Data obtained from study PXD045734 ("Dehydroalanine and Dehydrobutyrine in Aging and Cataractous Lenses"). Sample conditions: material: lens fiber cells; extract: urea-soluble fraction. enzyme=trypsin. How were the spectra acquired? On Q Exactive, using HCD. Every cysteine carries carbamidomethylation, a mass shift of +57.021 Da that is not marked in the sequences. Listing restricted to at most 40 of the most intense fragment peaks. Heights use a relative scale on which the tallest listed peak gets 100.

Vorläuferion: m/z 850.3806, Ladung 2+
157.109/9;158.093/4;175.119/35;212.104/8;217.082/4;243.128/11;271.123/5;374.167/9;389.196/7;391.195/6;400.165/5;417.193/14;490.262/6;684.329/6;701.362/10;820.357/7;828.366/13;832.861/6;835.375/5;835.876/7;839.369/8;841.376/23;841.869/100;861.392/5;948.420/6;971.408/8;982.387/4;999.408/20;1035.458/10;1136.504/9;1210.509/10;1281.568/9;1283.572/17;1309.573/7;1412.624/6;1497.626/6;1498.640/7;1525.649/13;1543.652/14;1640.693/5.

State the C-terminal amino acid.
That is arginine (R).

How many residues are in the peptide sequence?
Peptide length = 14 residues.

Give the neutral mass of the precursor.
Multiplying (m/z − 1.00728) by 2 gives a neutral mass of 1698.747 Da.

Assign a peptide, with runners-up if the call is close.
RMEFTSSCPNVSER
Conf.: 0.99

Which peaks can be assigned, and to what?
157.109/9 y1-H2O+;158.093/4 y1-NH3+;175.119/35 y1+;212.104/8 int PN;217.082/4 int SE;243.128/11 n/a;271.123/5 b2-NH3+;374.167/9 y3-NH3+;389.196/7 a3+;391.195/6 y3+;400.165/5 b3-NH3+;417.193/14 b3+;490.262/6 y4+;684.329/6 y6-NH3+;701.362/10 y6+;820.357/7 n/a;828.366/13 n/a;832.861/6 n/a;835.375/5 n/a;835.876/7 n/a;839.369/8 b7+;841.376/23 precursor-H2O++;841.869/100 precursor-NH3++;861.392/5 y7+;948.420/6 y8+;971.408/8 a8+;982.387/4 b8-NH3+;999.408/20 b8+;1035.458/10 y9+;1136.504/9 y10+;1210.509/10 b10+;1281.568/9 n/a;1283.572/17 y11+;1309.573/7 b11+;1412.624/6 y12+;1497.626/6 n/a;1498.640/7 n/a;1525.649/13 b13+;1543.652/14 y13+;1640.693/5 n/a.

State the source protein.
Beta-crystallin A3 (CRYBA1, P05813), residues 45 to 58.

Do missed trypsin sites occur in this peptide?
Count: 1. Location: after R1.